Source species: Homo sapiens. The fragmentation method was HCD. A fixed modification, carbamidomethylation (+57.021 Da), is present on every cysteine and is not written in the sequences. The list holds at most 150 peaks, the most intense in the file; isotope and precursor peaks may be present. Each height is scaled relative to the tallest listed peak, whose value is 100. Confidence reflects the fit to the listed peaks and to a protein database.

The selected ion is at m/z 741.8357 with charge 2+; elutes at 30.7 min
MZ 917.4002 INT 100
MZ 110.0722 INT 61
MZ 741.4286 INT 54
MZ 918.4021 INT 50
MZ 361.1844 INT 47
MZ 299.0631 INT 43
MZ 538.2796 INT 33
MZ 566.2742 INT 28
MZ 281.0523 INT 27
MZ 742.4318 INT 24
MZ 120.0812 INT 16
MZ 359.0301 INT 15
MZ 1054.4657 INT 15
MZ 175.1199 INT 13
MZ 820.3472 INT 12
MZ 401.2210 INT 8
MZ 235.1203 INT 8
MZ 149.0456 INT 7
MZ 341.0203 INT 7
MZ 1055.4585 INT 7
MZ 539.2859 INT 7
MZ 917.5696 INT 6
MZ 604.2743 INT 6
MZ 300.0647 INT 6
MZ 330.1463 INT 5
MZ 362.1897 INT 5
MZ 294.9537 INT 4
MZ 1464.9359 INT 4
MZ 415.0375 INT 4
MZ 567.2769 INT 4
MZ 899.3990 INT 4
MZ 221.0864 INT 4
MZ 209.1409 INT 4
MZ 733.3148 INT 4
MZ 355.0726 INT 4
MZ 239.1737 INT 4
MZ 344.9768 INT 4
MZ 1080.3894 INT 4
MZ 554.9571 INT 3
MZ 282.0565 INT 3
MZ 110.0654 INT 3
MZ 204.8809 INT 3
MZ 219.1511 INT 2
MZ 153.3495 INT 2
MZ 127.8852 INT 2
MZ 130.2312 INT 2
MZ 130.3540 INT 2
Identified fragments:
y_1	175.1199
y_3	361.1844
y_5	604.2743
y_6	733.3148
y_7	820.3472
y_8	917.4002
y_9	1054.4657
b_3	330.1463
b_5	566.2742
a_5	538.2796
internal HP	235.1203
imm. H	110.0722
imm. F	120.0812
y_3 13C	362.1897
a_5 13C	539.2859
b_5 13C	567.2769
y_8 13C	918.4021
Possible sequences:
- (pyro)-QAFVHPSEQDGER (0.99)
PTMs: cyclisation to pyroglutamate on the N-terminus
Formula: C63H91N19O23
Monoisotopic mass: 1481.6535 Da
Precursor error: +2.2 ppm
Intensity explained: 61%
Protein: tRNA (guanine(6)-N(2))-methyltransferase THUMP3 (THUMPD3, Q9BV44)
Protein positions: 487-499
Neutral mass: 1481.657 Da
Residues whose order the peaks leave open: Q1-F3, Q9-D10, G11-E12